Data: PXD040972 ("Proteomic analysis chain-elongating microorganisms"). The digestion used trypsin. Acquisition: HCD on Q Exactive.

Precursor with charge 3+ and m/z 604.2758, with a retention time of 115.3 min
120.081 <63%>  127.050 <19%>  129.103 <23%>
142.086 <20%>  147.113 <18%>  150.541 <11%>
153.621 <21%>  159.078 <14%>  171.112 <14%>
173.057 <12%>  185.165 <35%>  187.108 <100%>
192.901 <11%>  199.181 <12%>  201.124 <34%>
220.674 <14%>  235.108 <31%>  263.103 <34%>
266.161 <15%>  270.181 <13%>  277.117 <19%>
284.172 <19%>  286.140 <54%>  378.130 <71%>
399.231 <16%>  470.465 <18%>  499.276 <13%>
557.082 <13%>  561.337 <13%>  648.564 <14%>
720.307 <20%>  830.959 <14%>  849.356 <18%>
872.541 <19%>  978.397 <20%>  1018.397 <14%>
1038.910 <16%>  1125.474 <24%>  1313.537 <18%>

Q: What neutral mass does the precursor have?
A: 1809.806 Da. Working: subtract the proton mass 1.00728 from the m/z, then multiply by 3.

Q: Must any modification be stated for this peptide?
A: Yes, modified as follows: carbamidomethylation on C12.

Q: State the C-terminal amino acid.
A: Lysine [K].

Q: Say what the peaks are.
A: 120.081 is F immonium, 286.140 is b3, 1125.474 is y8, 129.103 is y1-H2O, 978.397 is y7, 720.307 is y5, 284.172 is y2, 147.113 is y1, 1313.537 is y10, 849.356 is y6, 399.231 is b4, 266.161 is y2-H2O, 270.181 is internal LVG, 173.057 is b2

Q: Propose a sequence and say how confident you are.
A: GDILVGMFEEFC(cam)EHK
How sure: 99%
Other candidates: none

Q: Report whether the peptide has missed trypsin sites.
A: Missed sites: 0.

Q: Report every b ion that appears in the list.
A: b2, b3 and b4.

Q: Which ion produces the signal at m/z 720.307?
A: Ion y5 is the peak at m/z 720.307: the last 5 residues (FCEHK), charge 1+.